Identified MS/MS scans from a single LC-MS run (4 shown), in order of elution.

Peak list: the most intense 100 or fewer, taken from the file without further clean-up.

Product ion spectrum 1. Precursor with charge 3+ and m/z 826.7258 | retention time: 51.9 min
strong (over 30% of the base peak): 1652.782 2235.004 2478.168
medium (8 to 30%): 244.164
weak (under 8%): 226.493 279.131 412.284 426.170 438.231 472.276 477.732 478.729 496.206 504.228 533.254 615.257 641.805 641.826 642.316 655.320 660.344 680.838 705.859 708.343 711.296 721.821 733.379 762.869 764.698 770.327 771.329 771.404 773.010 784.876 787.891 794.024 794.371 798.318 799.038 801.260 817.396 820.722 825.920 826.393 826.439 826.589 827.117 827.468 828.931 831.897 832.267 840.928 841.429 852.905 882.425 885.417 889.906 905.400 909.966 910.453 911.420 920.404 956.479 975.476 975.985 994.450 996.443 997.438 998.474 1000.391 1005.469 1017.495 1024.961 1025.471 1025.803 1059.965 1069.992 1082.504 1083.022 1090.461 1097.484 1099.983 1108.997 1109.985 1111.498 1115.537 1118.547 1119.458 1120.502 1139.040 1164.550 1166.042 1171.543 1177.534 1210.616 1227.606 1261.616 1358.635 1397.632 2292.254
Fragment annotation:
244.164,y2
472.276,y4
817.396,y7
477.732,y8++
1082.504,y9
641.826,y11++
1397.632,y12
840.928,y15++
1017.495,y18++
764.698,y20+++
798.318,b7
911.420,b8
655.320,b12++
762.869,b14++
2235.004,b20
533.254,y9-NH3++
1108.997,b20-H2O++
820.722,precursor-H2O+++
2478.168,precursor
841.429,y15++ isotope
What it could be: {"VSEESEHIGLDLSQHDETLDPK": "99%"}
Elemental formula: C104H164N28O42 | Theoretical neutral mass: 2477.1558 Da | Precursor mass error: -0.1 ppm | Explained intensity: 56%

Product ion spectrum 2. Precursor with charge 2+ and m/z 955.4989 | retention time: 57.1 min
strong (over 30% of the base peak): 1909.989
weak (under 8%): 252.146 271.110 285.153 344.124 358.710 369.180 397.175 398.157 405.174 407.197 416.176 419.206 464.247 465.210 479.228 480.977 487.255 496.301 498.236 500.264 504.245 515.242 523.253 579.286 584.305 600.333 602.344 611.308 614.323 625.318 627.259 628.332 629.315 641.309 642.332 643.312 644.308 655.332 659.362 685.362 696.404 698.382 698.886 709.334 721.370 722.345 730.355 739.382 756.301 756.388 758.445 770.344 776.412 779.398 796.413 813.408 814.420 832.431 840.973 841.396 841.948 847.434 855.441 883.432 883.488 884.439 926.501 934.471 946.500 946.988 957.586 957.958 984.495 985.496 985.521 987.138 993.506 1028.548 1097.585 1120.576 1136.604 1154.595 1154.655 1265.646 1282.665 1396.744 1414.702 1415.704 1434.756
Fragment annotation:
496.301,y4
659.362,y5
796.413,y6
984.495,y8
1097.585,y9
1154.595,y10
1282.665,y11
698.382,y12++
776.412,y14++
416.176,b4
515.242,b5
628.332,b6
756.388,b7
813.408,b8
926.501,b9
1414.702,b13
642.332,y5-NH3
779.398,y6-NH3
1136.604,y10-H2O
1265.646,y11-NH3
611.308,b6-NH3
600.333,a6
946.500,precursor-H2O++
946.988,precursor-NH3++
1909.989,precursor
698.886,y12++ isotope
985.496,y8 isotope
1415.704,b13 isotope
What it could be: {"TEQGVIQGLTSHYAHLR": "90%"}
Elemental formula: C83H132N26O26 | Theoretical neutral mass: 1908.9806 Da | Precursor mass error: +1.4 ppm | Explained intensity: 79%

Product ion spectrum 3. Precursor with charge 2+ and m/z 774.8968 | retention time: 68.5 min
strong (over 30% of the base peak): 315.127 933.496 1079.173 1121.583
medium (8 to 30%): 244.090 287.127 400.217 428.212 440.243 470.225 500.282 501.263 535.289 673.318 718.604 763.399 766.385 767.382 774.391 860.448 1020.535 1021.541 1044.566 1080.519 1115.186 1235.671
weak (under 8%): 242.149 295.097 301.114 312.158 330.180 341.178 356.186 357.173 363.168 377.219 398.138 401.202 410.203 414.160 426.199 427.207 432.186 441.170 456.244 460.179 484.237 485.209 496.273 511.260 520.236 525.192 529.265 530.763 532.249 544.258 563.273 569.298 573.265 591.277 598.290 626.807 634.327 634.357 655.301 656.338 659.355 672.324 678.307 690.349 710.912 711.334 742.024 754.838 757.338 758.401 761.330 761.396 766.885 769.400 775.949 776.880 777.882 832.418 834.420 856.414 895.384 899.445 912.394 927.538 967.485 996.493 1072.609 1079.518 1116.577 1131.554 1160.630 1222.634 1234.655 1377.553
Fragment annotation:
535.289,y4
634.357,y5
763.399,y6
933.496,y8
1020.535,y9
1121.583,y10
1234.655,y11
244.090,b3
315.127,b4
428.212,b5
529.265,b6
673.318,b8
410.203,b5-H2O
511.260,b6-H2O
598.290,b7-H2O
655.301,b8-H2O
996.493,b11-H2O
400.217,a5
501.263,a6
766.385,precursor-NH3++
401.202,internal-DAIT
766.885,precursor-NH3++ isotope
1021.541,y9 isotope
What it could be: {"GADAITSGLEVTWTK": "99%"}
Elemental formula: C68H109N17O24 | Theoretical neutral mass: 1547.7831 Da | Precursor mass error: -2.6 ppm | Explained intensity: 44% | Protein: Catalase-peroxidase (katG, A5FD11) | Residues: 327-341 | Taxon: Flavobacterium johnsoniae

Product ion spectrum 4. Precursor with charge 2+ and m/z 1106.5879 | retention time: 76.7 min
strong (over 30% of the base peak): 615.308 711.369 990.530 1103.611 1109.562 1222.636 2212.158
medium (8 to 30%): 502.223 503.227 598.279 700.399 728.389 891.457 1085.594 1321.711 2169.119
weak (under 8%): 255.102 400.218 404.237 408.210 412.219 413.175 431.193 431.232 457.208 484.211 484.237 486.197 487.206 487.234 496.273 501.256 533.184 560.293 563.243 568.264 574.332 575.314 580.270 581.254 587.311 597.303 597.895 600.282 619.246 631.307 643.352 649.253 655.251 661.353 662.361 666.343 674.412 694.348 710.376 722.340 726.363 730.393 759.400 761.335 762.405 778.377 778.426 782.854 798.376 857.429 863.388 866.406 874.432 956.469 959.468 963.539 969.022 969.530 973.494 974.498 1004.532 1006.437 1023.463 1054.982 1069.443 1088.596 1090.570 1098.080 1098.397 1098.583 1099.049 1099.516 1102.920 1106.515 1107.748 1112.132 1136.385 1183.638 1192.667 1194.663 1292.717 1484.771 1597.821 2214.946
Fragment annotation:
574.332,y5
661.353,y6
762.405,y7
1109.562,y10
1222.636,y11
1321.711,y12
1484.771,y13
431.193,b4
502.223,b5
615.308,b6
728.389,b7
891.457,b8
990.530,b9
1103.611,b10
643.352,y6-H2O
413.175,b4-H2O
484.211,b5-H2O
597.303,b6-H2O
598.279,b6-NH3
710.376,b7-H2O
711.369,b7-NH3
874.432,b8-NH3
973.494,b9-NH3
1085.594,b10-H2O
1183.638,b11-NH3
587.311,a6
700.399,a7
1098.080,precursor-NH3++
2212.158,precursor
400.218,internal-TNAI
1098.583,precursor-NH3++ isotope
What it could be: {"NTTNAILYVLPYSTSGLTQR": "99%"}
Elemental formula: C98H158N26O32 | Theoretical neutral mass: 2211.1535 Da | Precursor mass error: +3.5 ppm | Explained intensity: 69% | Protein: TonB-linked outer membrane protein, SusC/RagA family (SAMN05444388_10450, A0A1M5M556) | Residues: 700-719 | Taxon: Flavobacterium johnsoniae

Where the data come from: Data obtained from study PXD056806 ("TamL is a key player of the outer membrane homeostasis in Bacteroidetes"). Organism(s): Flavobacterium johnsoniae. Digestion: trypsin. Recorded on timsTOF Pro.